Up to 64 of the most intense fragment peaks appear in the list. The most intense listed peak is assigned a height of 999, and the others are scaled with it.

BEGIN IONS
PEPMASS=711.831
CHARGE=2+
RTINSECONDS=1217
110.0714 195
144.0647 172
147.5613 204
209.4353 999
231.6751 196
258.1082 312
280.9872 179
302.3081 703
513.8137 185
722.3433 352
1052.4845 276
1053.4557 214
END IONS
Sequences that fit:
1. AGELAGSDPDYATR, 0.60
Measured neutral mass: 1421.647 Da
Fragment matches: 722.34: y6; 258.11: b3; 1052.48: y10

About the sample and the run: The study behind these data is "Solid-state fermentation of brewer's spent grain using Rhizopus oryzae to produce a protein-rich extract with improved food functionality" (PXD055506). Species in the dataset: Hordeum vulgare and Rhizopus arrhizus. Experimental condition: treatment: solid-state fermentation with Rhizopus oryzae; material: brewer's spent grain. Digestion of the proteins employed trypsin. Fragmentation was carried out by HCD, with Q Exactive HF as the instrument.